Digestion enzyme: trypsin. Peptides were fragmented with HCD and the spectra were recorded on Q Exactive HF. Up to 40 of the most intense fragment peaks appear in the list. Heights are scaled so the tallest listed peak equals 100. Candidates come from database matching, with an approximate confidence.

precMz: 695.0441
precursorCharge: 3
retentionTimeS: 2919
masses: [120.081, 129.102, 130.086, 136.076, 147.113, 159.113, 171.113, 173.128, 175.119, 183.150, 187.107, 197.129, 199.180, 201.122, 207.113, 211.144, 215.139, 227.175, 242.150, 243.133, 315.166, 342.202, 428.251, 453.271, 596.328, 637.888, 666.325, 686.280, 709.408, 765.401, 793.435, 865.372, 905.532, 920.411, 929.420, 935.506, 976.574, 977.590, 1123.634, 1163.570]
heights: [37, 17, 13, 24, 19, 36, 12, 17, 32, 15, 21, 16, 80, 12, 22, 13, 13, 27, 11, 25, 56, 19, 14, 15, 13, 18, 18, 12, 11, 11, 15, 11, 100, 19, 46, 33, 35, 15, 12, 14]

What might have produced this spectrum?
SVQLYGPTNFAPVINHVAR - 0.99

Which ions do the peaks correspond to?
  175.119 y1
  596.328 y5
  709.408 y6
  905.532 y8
  453.271 y8++
  976.574 y9
  1123.634 y10
  187.107 b2
  315.166 b3
  428.251 b4
  159.113 a2
  171.113 int VA
  197.129 int PV
  242.150 int QL
  120.081 Imm-F
  136.076 Imm-Y